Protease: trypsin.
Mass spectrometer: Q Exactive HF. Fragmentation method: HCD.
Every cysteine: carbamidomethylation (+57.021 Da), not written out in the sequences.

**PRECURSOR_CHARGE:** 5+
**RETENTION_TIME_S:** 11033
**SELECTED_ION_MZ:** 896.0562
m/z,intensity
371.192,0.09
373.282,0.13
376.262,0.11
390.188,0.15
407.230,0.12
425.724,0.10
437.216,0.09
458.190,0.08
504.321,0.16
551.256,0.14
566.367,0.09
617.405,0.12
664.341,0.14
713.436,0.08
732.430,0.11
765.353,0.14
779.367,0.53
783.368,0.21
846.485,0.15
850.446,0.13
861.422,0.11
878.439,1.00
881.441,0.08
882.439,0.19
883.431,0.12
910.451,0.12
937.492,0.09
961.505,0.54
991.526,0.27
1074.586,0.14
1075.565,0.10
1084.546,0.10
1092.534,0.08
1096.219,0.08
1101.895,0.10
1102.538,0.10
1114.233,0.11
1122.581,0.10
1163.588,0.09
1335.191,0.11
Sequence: LGEHNIDVLEGNEQFINAAKIITHPNFN(deam)GNTLDNDIMLIK
Confidence: 55%
Lower-ranked matches: LGEHNIDVLEGNEQFINAAKIITHPN(deam)FNGNTLDNDIMLIK [15%]; LGEHNIDVLEGNEQFINAAKIITHPNFNGN(deam)TLDNDIMLIK [10%]
Species: Sus scrofa
Fragment assignments (top candidate): y3 373.282, y4 504.321, y5 617.405, y6 732.430, y7 846.485, y8 961.505, y9 1074.586, y16^2+ 910.451, b4 437.216, b5 551.256, b6 664.341, b7 779.367, b7^2+ 390.188, b8 878.439, b9 991.526, b8-NH3 861.422, a8 850.446, internal LDND 458.190